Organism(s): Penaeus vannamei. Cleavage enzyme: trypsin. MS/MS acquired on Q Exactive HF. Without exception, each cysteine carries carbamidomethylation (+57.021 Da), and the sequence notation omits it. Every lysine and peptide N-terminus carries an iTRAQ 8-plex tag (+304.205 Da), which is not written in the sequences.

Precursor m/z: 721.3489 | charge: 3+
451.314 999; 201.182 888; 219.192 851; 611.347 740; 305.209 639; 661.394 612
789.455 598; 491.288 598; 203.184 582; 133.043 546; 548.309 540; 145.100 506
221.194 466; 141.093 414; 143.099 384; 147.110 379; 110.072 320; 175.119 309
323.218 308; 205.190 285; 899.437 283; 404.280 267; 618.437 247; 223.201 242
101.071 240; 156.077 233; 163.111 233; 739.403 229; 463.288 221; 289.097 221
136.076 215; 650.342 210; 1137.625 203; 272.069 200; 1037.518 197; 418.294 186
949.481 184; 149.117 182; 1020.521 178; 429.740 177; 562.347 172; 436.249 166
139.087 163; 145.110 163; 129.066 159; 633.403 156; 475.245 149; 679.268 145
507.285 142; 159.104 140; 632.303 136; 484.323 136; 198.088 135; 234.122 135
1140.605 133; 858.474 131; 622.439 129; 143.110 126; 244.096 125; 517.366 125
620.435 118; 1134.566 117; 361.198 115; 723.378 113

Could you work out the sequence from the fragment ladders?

Precursor m/z = 721.3489, charge = 3+, neutral mass = 2161.025 Da.

Take water plus a proton (19.018) as the start and read the y series from the C-terminus:
y1 451.314: +432.296 = K(+304.21)
y2 611.347: +160.033 = C(+57.02)
y3 739.403: +128.056 = Q
y4 899.437: +160.034 = C(+57.02)
Mass difference, last y ion to MH+: 1262.60 = an unassigned stretch

In the b series, reading runs from the N-terminus and begins at a proton (1.007):
b1 491.288: +490.281 = W with the terminal +304.21
b2 548.309: +57.021 = G
b3 661.394: +113.085 = L/I
b4 789.455: +128.061 = Q
b5 949.481: +160.026 = C(+57.02)
b6 1020.521: +71.040 = A
b7 1134.566: +114.045 = N

Joining the ladders at b 1134.566 and y 899.437: 129.04 = E

Spectrum assigned to WGLQCANECQCK (calc. 2161.033 Da). Note that the steps do not separate L from I.

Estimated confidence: high
Fragment annotation: 451.314 -> y1, 611.347 -> y2, 305.209 -> intact tag, 661.394 -> b3, 789.455 -> b4, 491.288 -> b1, 133.043 -> immonium C(cam), 548.309 -> b2, 899.437 -> y4, 101.071 -> immonium Q, 739.403 -> y3, 463.288 -> a1, 949.481 -> b5, 1020.521 -> b6, 633.403 -> a3, 1134.566 -> b7